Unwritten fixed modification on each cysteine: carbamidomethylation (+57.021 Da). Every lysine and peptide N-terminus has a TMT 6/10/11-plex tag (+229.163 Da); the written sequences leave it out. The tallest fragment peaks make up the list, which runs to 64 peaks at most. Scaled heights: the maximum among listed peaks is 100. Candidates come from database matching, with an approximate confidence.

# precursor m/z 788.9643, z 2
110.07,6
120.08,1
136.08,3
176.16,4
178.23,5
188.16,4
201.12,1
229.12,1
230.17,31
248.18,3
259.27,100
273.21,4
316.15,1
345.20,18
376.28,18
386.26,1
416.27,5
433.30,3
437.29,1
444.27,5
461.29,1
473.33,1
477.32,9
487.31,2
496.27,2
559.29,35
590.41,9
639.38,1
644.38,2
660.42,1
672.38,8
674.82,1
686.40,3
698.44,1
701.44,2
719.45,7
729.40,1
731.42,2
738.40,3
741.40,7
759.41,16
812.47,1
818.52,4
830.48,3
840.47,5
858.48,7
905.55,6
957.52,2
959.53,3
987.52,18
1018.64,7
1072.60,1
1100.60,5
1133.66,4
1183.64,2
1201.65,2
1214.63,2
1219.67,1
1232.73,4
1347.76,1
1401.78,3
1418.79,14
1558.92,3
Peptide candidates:
* DVDLSVELTK (prob. 99%)
Modifications: only the fixed ones
Theoretical neutral mass: 1575.9125 Da
Mass error: +1.0 ppm
Matched intensity: 58%
Cleavages seen: 9 of 9
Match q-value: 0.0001
Labelled peaks: {"b3": 559.29, "cleaved tag": 230.17, "b7": 987.52, "y1": 376.28, "b1": 345.20, "b5": 759.41, "y3": 590.41, "y2": 477.32, "b4": 672.38, "y7": 1018.64, "y4": 719.45, "b6": 858.48, "b5-H2O": 741.40, "y6": 905.55, "b8": 1100.60, "b2": 444.27, "a2": 416.27, "b6-H2O": 840.47, "y8": 1133.66, "y9": 1232.73, "y5": 818.52, "a6": 830.48, "a7": 959.53, "a5": 731.42, "b9": 1201.65, "y4-H2O": 701.44, "a4": 644.38, "b9-H2O": 1183.64, "DLS internal": 316.15, "LS internal": 201.12, "DL internal": 229.12, "a8": 1072.60}

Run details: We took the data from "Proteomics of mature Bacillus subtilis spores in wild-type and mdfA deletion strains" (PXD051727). The sample under study is from Bacillus subtilis PY79. The sample: strain: PY79; material: mature spores; extract: high pH reversed-phase peptide fraction; fraction: 3. Protein cleavage by trypsin. The mass spectrometer was Orbitrap Fusion.